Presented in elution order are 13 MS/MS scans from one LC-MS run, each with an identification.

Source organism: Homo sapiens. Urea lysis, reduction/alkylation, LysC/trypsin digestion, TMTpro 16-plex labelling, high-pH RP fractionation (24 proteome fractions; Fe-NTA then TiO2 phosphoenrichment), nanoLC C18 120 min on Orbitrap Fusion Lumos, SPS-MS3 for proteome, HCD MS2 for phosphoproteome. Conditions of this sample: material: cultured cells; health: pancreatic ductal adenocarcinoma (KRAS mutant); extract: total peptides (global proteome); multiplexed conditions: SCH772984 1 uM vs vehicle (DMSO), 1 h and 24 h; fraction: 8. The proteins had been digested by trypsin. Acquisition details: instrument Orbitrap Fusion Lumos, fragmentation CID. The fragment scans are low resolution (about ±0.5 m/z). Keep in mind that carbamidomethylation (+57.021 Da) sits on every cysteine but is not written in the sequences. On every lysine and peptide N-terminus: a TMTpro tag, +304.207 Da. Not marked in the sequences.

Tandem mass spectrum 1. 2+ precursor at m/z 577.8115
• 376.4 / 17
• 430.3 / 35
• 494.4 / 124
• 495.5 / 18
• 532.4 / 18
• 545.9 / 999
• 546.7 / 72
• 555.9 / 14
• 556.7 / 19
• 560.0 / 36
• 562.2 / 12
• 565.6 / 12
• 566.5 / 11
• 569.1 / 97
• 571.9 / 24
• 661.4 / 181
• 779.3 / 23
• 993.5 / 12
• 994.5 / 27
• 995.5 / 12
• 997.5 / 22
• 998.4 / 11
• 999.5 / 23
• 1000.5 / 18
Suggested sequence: AAVDAM(+15.99)TR, high
Annotation: 494.4 y4 | 779.3 y7 | 661.4 b4 | 430.3 b2-NH3 | 569.1 precursor-H2O(2+) | 495.5 y4 isotope

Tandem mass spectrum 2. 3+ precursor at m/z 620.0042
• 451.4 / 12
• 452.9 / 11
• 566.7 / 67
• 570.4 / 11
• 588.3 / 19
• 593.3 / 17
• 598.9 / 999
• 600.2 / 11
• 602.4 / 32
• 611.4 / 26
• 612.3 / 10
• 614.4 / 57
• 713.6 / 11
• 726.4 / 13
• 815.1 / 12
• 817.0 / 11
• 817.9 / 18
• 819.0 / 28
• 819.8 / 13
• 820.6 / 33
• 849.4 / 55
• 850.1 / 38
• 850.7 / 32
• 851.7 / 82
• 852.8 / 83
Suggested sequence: GQREEVEQM(+15.99)K, high
Annotation: 566.7 b7(2+)

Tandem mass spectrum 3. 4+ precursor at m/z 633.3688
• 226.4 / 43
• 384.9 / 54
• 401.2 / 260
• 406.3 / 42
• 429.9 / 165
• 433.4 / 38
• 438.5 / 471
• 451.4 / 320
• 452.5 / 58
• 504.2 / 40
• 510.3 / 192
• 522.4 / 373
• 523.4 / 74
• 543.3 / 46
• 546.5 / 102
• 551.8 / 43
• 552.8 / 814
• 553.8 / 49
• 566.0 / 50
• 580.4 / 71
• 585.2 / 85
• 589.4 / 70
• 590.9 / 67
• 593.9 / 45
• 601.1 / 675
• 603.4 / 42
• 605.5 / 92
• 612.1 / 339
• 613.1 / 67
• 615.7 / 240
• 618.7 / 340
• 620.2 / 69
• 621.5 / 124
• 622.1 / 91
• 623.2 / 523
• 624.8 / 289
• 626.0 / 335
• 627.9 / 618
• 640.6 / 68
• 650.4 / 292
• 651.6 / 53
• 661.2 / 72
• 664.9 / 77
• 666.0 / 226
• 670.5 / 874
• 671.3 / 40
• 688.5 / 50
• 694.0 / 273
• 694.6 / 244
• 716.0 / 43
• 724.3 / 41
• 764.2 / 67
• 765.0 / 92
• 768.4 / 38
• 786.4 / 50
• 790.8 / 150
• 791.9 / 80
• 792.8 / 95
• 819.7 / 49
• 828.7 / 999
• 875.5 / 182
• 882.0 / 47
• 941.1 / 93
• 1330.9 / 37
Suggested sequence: TPHQKPTEQPQQAK, very high
Annotation: 451.4 y1 | 226.4 y1(2+) | 522.4 y2 | 650.4 y3 | 875.5 y5 | 438.5 y5(2+) | 1330.9 y9 | 666.0 y9(2+) | 882.0 y10(2+) | 406.3 b1 | 768.4 b4 | 384.9 b4(2+) | 601.1 b5(2+) | 510.3 b8(3+) | 828.7 b9(2+) | 552.8 b9(3+) | 585.2 b10(3+) | 941.1 b11(2+) | 627.9 b11(3+) | 670.5 b12(3+) | 433.4 y1-H2O | 819.7 b9-H2O(2+) | 452.5 y1 isotope | 523.4 y2 isotope | 651.6 y3 isotope

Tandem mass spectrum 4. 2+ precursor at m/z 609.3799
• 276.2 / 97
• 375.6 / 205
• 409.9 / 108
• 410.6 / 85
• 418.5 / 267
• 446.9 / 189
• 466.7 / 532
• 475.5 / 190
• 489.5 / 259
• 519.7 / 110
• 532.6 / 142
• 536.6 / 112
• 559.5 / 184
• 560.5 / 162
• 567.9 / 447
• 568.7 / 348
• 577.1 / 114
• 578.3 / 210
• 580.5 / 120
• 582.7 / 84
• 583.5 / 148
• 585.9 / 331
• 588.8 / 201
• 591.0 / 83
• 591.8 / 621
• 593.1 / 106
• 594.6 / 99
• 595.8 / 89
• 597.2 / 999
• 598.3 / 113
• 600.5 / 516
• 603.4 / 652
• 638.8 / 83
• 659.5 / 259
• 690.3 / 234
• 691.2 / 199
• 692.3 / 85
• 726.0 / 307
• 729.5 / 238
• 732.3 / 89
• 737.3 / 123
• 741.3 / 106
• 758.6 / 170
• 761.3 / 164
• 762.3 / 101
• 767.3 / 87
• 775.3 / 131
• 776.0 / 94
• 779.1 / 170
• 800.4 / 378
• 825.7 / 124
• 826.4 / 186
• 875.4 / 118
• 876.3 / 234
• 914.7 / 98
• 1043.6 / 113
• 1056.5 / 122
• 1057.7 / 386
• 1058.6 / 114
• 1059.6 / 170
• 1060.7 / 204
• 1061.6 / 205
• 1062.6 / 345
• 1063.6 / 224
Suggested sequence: LAAVVGVER, very high
Annotation: 559.5 y5 | 729.5 y7 | 800.4 y8 | 418.5 b1 | 489.5 b2 | 659.5 b4 | 758.6 b5 | 914.7 b7 | 1043.6 b8 | 600.5 precursor-H2O(2+)

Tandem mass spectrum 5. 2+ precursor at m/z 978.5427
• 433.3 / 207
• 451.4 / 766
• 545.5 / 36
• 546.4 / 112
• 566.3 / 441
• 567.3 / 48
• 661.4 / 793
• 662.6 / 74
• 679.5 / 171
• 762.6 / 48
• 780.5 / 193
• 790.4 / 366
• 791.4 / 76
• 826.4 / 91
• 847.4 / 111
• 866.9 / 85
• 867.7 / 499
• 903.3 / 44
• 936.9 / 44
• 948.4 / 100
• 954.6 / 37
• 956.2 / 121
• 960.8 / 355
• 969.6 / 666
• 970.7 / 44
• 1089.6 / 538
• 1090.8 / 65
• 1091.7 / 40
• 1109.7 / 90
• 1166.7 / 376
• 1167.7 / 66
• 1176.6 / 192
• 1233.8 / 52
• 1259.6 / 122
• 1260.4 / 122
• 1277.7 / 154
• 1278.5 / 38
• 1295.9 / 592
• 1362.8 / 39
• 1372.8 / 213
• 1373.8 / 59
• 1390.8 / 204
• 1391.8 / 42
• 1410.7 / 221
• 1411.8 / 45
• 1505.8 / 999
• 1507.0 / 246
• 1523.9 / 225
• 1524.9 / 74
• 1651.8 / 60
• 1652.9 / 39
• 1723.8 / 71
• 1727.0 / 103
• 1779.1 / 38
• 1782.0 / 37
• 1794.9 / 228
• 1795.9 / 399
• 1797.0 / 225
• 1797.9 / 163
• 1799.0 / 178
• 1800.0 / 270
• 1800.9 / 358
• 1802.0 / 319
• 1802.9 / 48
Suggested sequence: QLDEGEISTIDK, very high
Annotation: 451.4 y1 | 566.3 y2 | 679.5 y3 | 780.5 y4 | 867.7 y5 | 1109.7 y7 | 1166.7 y8 | 1295.9 y9 | 1410.7 y10 | 1523.9 y11 | 433.3 b1 | 546.4 b2 | 661.4 b3 | 790.4 b4 | 847.4 b5 | 1089.6 b7 | 1176.6 b8 | 1277.7 b9 | 1390.8 b10 | 1505.8 b11 | 1259.6 b9-H2O | 1372.8 b10-H2O | 1362.8 a10 | 969.6 precursor-H2O(2+) | 567.3 y2 isotope | 662.6 b3 isotope | 791.4 b4 isotope | 1167.7 y8 isotope | 1391.8 b10 isotope | 1411.8 y10 isotope | 1507.0 b11 isotope | 1524.9 y11 isotope

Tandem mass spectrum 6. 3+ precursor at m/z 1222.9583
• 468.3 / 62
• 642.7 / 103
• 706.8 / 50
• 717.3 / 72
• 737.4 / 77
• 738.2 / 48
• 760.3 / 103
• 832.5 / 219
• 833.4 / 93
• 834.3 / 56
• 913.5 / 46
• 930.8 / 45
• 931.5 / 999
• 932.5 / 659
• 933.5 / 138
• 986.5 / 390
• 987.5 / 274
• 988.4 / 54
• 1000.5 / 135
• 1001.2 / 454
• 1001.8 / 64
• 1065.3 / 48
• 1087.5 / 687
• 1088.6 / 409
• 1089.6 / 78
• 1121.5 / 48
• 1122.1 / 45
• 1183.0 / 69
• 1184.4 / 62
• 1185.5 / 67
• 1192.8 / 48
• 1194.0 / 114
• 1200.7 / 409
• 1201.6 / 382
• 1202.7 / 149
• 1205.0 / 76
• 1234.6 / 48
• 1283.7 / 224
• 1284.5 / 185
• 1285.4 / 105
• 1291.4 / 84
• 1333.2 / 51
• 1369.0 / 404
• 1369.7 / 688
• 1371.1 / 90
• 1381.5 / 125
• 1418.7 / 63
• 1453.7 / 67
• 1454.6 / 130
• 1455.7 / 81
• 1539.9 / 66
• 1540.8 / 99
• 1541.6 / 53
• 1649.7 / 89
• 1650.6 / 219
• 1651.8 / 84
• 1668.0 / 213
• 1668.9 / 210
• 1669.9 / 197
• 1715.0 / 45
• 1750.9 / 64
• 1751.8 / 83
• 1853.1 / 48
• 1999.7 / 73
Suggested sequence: TPETVVPTAPELQPSTSTDQPVTPEPTSQATR, high
Annotation: 760.3 y7 | 986.5 y9 | 1087.5 y10 | 1283.7 y12 | 706.8 y13(2+) | 1715.0 y16 | 1000.5 y19(2+) | 1185.5 y22(2+) | 1369.0 y26(2+) | 832.5 b5 | 931.5 b6 | 1200.7 b9 | 1539.9 b12 | 1668.0 b13 | 1192.8 b20(2+) | 1454.6 b25(2+) | 913.5 b6-H2O | 833.4 b5 isotope | 932.5 b6 isotope | 987.5 y9 isotope | 1088.6 y10 isotope | 1201.6 b9 isotope | 1668.9 b13 isotope

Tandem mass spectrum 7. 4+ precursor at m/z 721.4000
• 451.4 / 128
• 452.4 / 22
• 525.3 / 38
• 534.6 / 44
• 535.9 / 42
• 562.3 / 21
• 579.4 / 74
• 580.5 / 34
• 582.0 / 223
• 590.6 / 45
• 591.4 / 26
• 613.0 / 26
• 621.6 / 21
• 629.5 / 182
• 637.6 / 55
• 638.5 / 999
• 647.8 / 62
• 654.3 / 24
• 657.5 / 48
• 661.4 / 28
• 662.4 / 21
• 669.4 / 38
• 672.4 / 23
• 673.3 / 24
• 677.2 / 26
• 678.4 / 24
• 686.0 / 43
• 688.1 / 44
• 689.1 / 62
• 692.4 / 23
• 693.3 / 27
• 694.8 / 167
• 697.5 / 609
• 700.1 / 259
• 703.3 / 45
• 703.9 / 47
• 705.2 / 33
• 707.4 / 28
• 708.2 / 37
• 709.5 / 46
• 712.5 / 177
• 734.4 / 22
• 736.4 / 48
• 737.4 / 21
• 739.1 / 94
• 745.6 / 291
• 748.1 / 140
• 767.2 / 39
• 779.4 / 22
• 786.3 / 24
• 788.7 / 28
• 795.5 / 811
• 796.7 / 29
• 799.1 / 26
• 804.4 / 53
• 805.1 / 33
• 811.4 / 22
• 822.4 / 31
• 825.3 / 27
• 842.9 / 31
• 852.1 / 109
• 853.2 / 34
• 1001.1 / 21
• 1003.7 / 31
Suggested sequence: AQGLYETINVTIPPGTQTDQK, high
Annotation: 451.4 y1 | 579.4 y2 | 795.5 y4 | 638.5 y9(2+) | 694.8 y10(2+) | 745.6 y11(2+) | 852.1 y13(2+) | 697.5 b10(2+) | 748.1 b11(2+) | 739.1 b11-H2O(2+) | 452.4 y1 isotope | 580.5 y2 isotope

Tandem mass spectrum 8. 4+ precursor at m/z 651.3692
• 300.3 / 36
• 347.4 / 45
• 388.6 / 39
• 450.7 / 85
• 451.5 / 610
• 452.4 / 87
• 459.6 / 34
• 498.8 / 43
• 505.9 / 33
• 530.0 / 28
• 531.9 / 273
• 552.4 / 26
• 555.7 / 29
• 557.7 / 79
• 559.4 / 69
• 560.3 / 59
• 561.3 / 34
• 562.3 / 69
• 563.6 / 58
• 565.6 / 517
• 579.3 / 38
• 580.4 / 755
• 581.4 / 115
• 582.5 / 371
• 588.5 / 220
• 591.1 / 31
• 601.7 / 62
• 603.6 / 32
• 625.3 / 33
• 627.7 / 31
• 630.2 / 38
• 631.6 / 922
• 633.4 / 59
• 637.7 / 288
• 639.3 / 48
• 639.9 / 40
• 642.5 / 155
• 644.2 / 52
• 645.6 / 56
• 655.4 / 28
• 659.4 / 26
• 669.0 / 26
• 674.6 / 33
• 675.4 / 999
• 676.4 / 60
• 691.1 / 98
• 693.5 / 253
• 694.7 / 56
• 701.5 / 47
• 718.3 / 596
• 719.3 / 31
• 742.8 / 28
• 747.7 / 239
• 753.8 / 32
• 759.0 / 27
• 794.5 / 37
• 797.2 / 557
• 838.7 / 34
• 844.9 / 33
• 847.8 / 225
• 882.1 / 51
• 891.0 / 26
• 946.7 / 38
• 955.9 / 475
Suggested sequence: CHVPLAQAQALVTSELEK, very high
Annotation: 451.5 y1 | 580.4 y2 | 693.5 y3 | 701.5 b3 | 691.1 b10(2+) | 747.7 b11(2+) | 797.2 b12(2+) | 847.8 b13(2+) | 891.0 b14(2+) | 955.9 b15(2+) | 452.4 y1 isotope | 581.4 y2 isotope

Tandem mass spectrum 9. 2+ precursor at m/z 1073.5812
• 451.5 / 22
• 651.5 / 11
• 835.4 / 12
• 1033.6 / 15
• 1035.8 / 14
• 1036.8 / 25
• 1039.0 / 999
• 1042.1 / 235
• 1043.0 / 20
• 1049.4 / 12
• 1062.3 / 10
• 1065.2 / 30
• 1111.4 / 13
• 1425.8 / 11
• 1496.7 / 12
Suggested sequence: DLNSDM(+15.99)DSILASLK, high
Annotation: 451.5 y1 | 651.5 y3

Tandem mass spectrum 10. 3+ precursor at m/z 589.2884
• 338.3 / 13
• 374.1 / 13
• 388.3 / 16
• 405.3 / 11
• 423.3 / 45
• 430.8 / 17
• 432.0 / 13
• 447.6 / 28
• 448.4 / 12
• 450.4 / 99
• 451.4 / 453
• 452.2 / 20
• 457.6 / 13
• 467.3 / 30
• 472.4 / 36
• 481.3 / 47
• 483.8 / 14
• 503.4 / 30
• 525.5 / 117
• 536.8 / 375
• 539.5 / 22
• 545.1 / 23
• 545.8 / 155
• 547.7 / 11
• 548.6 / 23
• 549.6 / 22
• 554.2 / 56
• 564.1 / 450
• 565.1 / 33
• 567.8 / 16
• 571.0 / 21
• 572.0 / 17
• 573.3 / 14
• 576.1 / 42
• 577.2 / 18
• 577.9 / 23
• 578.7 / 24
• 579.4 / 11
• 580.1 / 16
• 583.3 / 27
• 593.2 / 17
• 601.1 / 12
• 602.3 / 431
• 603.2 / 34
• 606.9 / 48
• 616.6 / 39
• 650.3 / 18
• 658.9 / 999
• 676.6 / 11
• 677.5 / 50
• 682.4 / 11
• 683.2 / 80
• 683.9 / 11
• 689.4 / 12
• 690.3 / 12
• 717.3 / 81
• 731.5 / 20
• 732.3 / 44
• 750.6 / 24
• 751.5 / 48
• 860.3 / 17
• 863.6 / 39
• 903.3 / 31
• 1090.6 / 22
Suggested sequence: DGWSLWYSEYR, high
Annotation: 467.3 y3 | 554.2 y4 | 717.3 y5 | 903.3 y6 | 863.6 b5 | 525.5 b6(2+) | 606.9 b7(2+) | 732.3 b4-H2O | 423.3 b5-H2O(2+)

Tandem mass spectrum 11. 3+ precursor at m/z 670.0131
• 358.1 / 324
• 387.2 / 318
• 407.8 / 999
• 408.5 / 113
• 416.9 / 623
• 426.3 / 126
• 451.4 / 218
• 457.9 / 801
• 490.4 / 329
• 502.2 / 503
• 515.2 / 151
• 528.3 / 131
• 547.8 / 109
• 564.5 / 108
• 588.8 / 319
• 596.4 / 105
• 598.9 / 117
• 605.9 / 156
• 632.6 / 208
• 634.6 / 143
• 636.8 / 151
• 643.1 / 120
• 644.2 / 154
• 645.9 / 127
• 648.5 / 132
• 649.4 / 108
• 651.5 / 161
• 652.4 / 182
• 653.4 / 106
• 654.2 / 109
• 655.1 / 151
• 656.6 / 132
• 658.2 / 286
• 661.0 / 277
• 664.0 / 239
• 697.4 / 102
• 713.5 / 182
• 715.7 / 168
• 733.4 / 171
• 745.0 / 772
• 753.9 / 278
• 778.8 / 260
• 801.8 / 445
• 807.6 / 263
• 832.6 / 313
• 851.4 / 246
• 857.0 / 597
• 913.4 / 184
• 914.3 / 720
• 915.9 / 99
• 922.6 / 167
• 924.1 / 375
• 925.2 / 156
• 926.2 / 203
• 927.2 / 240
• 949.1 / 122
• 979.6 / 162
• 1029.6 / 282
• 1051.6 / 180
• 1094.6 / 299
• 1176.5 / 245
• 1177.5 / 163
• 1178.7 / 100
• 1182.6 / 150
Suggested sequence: VEVTVFDPDSLDPDR, very high
Annotation: 387.2 y3 | 502.2 y4 | 914.3 y8 | 457.9 y8(2+) | 1176.5 y10 | 588.8 y10(2+) | 733.4 b4 | 832.6 b5 | 416.9 b5(2+) | 979.6 b6 | 1094.6 b7 | 547.8 b7(2+) | 596.4 b8(2+) | 697.4 b10(2+) | 753.9 b11(2+) | 745.0 b11-H2O(2+) | 515.2 y9(2+) or b2-H2O | 1177.5 y10 isotope

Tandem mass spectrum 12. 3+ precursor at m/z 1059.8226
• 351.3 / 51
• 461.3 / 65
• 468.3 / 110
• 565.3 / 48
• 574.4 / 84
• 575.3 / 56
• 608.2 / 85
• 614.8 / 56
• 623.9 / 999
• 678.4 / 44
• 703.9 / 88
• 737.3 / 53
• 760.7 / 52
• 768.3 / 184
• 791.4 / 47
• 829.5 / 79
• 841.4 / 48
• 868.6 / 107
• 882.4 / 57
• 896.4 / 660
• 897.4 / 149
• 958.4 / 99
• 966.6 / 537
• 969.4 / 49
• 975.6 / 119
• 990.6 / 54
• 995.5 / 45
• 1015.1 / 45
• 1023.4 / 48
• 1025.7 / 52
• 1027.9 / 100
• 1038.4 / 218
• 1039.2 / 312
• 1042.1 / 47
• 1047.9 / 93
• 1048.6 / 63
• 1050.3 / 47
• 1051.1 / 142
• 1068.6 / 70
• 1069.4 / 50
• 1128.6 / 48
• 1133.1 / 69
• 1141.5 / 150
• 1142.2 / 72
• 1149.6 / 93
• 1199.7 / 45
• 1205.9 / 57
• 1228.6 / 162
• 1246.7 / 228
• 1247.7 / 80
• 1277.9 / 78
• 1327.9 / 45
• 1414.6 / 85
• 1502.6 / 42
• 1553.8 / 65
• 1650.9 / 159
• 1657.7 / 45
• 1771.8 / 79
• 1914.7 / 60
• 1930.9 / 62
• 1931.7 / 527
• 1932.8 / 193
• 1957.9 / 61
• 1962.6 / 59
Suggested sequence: GLVYMSICGENENCPPGVGACFGQTR, very high
Annotation: 461.3 y4 | 608.2 y5 | 768.3 y6 | 896.4 y8 | 995.5 y9 | 1149.6 y11 | 1246.7 y12 | 623.9 y12(2+) | 703.9 y13(2+) | 760.7 y14(2+) | 882.4 y16(2+) | 975.6 y18(2+) | 574.4 b3 | 737.3 b4 | 868.6 b5 | 1068.6 b7 | 1414.6 b10 | 1657.7 b12 | 1771.8 b13 | 1931.7 b14 | 966.6 b14(2+) | 1015.1 b15(2+) | 1141.5 b18(2+) | 1205.9 b20(2+) | 1228.6 b8 or y12-H2O | 897.4 y8 isotope | 1247.7 y12 isotope | 1932.8 b14 isotope

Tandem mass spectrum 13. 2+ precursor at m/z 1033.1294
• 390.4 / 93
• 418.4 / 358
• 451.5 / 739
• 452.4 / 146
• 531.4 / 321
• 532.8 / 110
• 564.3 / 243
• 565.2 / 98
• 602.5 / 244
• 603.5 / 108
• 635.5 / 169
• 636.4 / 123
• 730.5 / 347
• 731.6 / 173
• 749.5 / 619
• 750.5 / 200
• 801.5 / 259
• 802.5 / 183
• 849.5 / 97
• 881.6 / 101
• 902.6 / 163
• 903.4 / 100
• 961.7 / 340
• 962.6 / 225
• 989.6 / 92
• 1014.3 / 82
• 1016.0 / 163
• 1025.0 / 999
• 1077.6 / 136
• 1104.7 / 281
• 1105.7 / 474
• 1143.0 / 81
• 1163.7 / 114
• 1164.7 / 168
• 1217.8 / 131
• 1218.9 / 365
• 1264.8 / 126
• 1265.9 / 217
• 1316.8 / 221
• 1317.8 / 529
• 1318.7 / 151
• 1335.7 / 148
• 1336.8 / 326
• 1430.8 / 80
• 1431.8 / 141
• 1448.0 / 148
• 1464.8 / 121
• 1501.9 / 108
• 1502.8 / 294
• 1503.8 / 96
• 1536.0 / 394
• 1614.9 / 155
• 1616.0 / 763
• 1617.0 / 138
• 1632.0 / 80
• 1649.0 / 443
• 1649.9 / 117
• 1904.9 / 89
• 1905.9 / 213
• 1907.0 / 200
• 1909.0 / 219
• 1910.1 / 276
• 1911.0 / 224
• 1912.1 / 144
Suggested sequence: ILAQATSDLVNAIK, very high
Annotation: 451.5 y1 | 564.3 y2 | 635.5 y3 | 749.5 y4 | 961.7 y6 | 1163.7 y8 | 1264.8 y9 | 1335.7 y10 | 418.4 b1 | 531.4 b2 | 602.5 b3 | 730.5 b4 | 801.5 b5 | 902.6 b6 | 989.6 b7 | 1104.7 b8 | 1217.8 b9 | 1316.8 b10 | 1430.8 b11 | 1501.9 b12 | 1614.9 b13 | 390.4 a1 | 1025.0 precursor-NH3(2+) | 452.4 y1 isotope | 565.2 y2 isotope | 603.5 b3 isotope | 750.5 y4 isotope | 903.4 b6 isotope | 962.6 y6 isotope